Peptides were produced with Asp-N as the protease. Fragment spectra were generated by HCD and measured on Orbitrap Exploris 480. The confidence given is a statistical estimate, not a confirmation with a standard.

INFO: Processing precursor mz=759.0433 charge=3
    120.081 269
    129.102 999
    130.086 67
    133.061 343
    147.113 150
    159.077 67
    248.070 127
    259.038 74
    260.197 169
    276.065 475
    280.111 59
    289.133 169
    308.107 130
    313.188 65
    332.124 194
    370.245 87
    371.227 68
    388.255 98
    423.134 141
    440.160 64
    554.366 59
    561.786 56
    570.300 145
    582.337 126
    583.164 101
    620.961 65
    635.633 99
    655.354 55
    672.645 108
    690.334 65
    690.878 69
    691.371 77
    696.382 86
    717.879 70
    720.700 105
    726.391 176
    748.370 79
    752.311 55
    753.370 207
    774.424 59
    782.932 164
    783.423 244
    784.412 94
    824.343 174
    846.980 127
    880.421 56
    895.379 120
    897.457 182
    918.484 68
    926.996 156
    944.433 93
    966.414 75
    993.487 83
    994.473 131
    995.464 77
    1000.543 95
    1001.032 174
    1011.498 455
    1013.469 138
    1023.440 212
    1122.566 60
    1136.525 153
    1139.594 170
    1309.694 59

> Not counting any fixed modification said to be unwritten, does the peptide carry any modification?
Yes, modified as follows: carbamidomethylation on C2 and carbamidomethylation on C4.

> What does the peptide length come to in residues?
The peptide is 20 residues long.

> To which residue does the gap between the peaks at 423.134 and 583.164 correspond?
Gap of 160.030 observed, consistent with residue mass 160.031 for cysteine (C) with carbamidomethylation.

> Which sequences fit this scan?
DC(cam)FC(cam)KIAAGIKNNSNGHQLK [very strong, 99%]

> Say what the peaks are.
147.113 = y1 | 260.197 = y2 | 388.255 = y3 | 582.337 = y5 | 696.382 = y6 | 897.457 = y8 | 1011.498 = y9 | 1139.594 = y10 | 570.300 = y10++ | 1309.694 = y12 | 655.354 = y12++ | 690.878 = y13++ | 726.391 = y14++ | 782.932 = y15++ | 846.980 = y16++ | 926.996 = y17++ | 720.700 = y19+++ | 276.065 = b2 | 423.134 = b3 | 583.164 = b4 | 824.343 = b6 | 895.379 = b7 | 966.414 = b8 | 1023.440 = b9 | 1136.525 = b10 | 944.433 = b17++ | 129.102 = y1-H2O | 130.086 = y1-NH3 | 370.245 = y3-H2O | 371.227 = y3-NH3 | 880.421 = y8-NH3 | 993.487 = y9-H2O | 994.473 = y9-NH3 | 1122.566 = y10-NH3 | 561.786 = y10-NH3++ | 717.879 = y14-NH3++ | 774.424 = y15-NH3++ | 918.484 = y17-NH3++ | 248.070 = a2 | 753.370 = precursor-NH3+++ | 280.111 = internal-C(cam)F-CO | 289.133 = internal-C(cam)K | 308.107 = internal-C(cam)F | 313.188 = internal-IAAG | 120.081 = Imm-F